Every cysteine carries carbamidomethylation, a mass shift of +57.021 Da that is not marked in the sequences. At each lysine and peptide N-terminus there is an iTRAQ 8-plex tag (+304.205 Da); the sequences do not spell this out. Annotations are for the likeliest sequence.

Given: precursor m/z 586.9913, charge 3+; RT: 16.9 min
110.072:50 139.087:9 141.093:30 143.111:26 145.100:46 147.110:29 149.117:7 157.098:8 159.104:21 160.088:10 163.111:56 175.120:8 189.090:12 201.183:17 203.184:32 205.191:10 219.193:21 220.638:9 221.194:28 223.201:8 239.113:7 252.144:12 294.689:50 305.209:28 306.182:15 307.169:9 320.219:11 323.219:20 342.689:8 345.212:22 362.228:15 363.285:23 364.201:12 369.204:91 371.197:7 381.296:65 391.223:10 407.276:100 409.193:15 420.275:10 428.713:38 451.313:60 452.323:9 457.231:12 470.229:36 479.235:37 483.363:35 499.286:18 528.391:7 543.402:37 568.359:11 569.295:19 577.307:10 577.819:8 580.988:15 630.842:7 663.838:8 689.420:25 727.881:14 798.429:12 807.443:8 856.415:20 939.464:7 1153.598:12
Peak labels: 451.31 [y1] | 294.69 [y2²⁺] | 689.42 [y3] | 345.21 [y3²⁺] | 630.84 [y10²⁺] | 362.23 [b1] | 499.29 [b2] | 307.17 [b4²⁺] | 342.69 [b5²⁺] | 371.20 [b6²⁺] | 856.42 [b7] | 428.71 [b7²⁺] | 479.24 [b8²⁺] | 939.46 [b8-H2O] | 470.23 [b8-H2O²⁺] | 1153.60 [b10-H2O] | 580.99 [p-H2O³⁺] | 110.07 [H immonium] | 305.21 [cleaved tag]
Putative peptide: GHGGAGDTLTHK
ID confidence: 99%
Molecular formula: C61[13C]14H123N23[15N]2O23 | Error: -6.4 ppm | Explained intensity: 32% | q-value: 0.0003 | Neutral mass: 1757.952 Da | Order not shown by the fragments: none

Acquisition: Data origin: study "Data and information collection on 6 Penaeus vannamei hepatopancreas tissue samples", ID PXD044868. Sample organism: Penaeus vannamei. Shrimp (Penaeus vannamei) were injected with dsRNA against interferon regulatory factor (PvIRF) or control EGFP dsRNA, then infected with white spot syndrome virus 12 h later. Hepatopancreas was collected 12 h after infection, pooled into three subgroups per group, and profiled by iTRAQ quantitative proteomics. The sample: material: hepatopancreas; treatment: white spot syndrome virus infection; time: 12 h post infection. The digesting enzyme was trypsin. Acquired on Q Exactive HF.